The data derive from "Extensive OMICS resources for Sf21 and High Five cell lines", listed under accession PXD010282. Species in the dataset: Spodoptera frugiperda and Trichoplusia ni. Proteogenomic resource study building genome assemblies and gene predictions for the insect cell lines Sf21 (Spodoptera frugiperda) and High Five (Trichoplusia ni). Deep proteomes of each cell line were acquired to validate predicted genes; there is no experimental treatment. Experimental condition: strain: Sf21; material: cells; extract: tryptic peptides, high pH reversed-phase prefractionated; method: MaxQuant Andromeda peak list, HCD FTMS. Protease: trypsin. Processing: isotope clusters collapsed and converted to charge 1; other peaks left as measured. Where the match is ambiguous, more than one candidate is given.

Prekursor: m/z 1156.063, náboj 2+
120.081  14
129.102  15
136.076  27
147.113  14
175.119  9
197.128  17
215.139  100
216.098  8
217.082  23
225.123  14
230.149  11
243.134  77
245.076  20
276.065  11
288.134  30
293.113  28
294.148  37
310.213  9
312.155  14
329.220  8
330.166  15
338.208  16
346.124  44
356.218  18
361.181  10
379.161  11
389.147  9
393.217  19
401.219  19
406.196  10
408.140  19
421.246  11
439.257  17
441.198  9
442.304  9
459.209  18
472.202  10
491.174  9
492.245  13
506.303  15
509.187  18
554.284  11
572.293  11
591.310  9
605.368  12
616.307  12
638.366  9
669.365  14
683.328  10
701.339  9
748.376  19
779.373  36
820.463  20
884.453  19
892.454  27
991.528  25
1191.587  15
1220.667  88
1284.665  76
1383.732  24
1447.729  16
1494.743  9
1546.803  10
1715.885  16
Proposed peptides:
* EIITDEYYPW[+3.9949]LSQYLVM[+15.9949]K, fairly confident, 85%
* something else, doubtful, 15%
Monoisotopic mass: 2310.1130 Da
Share of listed intensity explained: 79%
Cleavages seen: 12 of 17
Precursor neutral mass: 2310.111 Da
Order taken from the database: E1-I2, T4-D5, P9-L11, S12-Q13
Explained peaks:
129.102 y1-H2O
136.076 immonium Y
147.113 y1
215.139 a2
216.098 int SQ
217.082 int TD
225.123 b2-H2O
230.149 y2-CH4SO
243.134 b2
245.076 int DE
288.134 int PW[+3.9949]
293.113 int EY
294.148 y2
312.155 int ITD-H2O
329.220 y3-CH4SO
330.166 int ITD
338.208 b3-H2O
346.124 int TDE
356.218 b3
379.161 int SQY
393.217 y3
401.219 int PW[+3.9949]L
408.140 int DEY
439.257 b4-H2O
442.304 y4-CH4SO
459.209 int ITDE
492.245 int LSQY
506.303 y4
509.187 int TDEY
554.284 b5-H2O
572.293 b5
605.368 y5-CH4SO
616.307 int PW[+3.9949]LSQ
669.365 y5
683.328 b6-H2O
701.339 b6
779.373 int PW[+3.9949]LSQY
884.453 y7
1220.667 y10-CH4SO
1284.665 y10
1383.732 y11-CH4SO
1447.729 y11
1546.803 y12-CH4SO